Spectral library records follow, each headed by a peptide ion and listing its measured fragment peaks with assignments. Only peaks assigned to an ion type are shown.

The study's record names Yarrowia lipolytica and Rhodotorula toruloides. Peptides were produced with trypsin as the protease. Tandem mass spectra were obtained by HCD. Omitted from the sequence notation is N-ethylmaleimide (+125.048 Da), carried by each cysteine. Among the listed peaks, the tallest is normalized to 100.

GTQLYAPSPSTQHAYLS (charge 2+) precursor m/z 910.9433
#1 136.075, 6 (immonium Y)
#2 141.065, 9 (b2-H2O)
#3 212.103, 2 (internal TQ-H2O)
#4 214.155, 3 (internal QL-CO)
#5 230.113, 5 (internal TQ)
#6 242.149, 4 (internal QL)
#7 269.124, 23 (b3-H2O)
#8 277.153, 4 (internal LY)
#9 287.134, 22 (b3)
#10 348.193, 2 (internal LYA)
#11 372.223, 6 (a4)
#12 382.207, 3 (b4-H2O)
#13 400.219, 15 (b4)
#14 535.287, 4 (a5)
#15 545.271, 5 (b5-H2O)
#16 563.282, 7 (b5)
#17 590.292, 11 (y5)
#18 594.288, 5 (y11^2)
#19 606.323, 5 (a6)
#20 616.308, 14 (b6-H2O)
#21 622.293, 5 (internal PSTQHA)
#22 634.319, 9 (b6)
#23 819.397, 2 (y7)
#24 985.469, 2 (b10-NH3)
#25 1003.483, 22 (y9)
#26 1090.515, 6 (y10)
#27 1169.559, 7 (y11-H2O)
#28 1187.568, 100 (y11)
#29 1240.599, 3 (y12-H2O)
#30 1258.605, 45 (y12)
#31 1421.667, 25 (y13)
#32 1534.753, 7 (y14)
Match confidence: 0.99

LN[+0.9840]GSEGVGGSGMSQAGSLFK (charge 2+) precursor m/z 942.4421
#1 129.102, 6 (y1-H2O)
#2 130.085, 5 (y1-NH3)
#3 145.060, 5 (internal GS)
#4 147.112, 16 (y1)
#5 274.102, 6 (internal GSE)
#6 286.140, 6 (b3)
#7 294.180, 24 (y2)
#8 345.175, 6 (a4)
#9 355.160, 9 (b4-H2O)
#10 373.169, 7 (b4)
#11 389.129, 11 (internal N[+0.9840]GSE)
#12 407.267, 10 (y3)
#13 484.203, 11 (b5-H2O)
#14 494.300, 8 (y4)
#15 502.215, 13 (b5)
#16 531.241, 6 (a6)
#17 551.318, 20 (y5)
#18 559.233, 5 (b6)
#19 622.357, 23 (y6)
#20 630.310, 22 (a7)
#21 640.297, 12 (b7-H2O)
#22 658.305, 17 (b7)
#23 837.447, 24 (y8)
#24 933.938, 60 (p-NH3^2)
#25 1025.509, 20 (y10)
#26 1112.533, 17 (y11)
#27 1169.560, 23 (y12)
#28 1226.580, 100 (y13)
#29 1325.651, 12 (y14)
#30 1382.669, 24 (y15)
#31 1460.607, 11 (b17-NH3)
#32 1511.703, 5 (y16)
Match confidence: 0.98

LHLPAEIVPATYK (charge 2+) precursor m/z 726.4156
#1 110.071, 2 (immonium H)
#2 129.101, 1 (y1-H2O)
#3 136.076, 2 (immonium Y)
#4 147.112, 2 (y1)
#5 169.097, 1 (internal PA)
#6 223.155, 7 (a2)
#7 251.150, 62 (b2)
#8 270.145, 3 (internal PAT)
#9 298.138, 1 (internal PAE)
#10 310.176, 2 (y2)
#11 346.223, 2 (b3-H2O)
#12 364.234, 72 (b3)
#13 411.223, 5 (y3)
#14 510.294, 5 (internal PAEIV)
#15 544.801, 2 (y10^2)
#16 561.305, 2 (y5-H2O)
#17 579.314, 25 (y5)
#18 601.345, 9 (y11^2)
#19 669.870, 3 (y12^2)
#20 678.382, 5 (y6)
#21 774.445, 2 (b7)
#22 791.458, 4 (y7)
#23 873.515, 4 (b8)
#24 920.503, 3 (y8)
#25 991.539, 3 (y9)
#26 1088.596, 100 (y10)
#27 1201.681, 31 (y11)
Match confidence: 0.99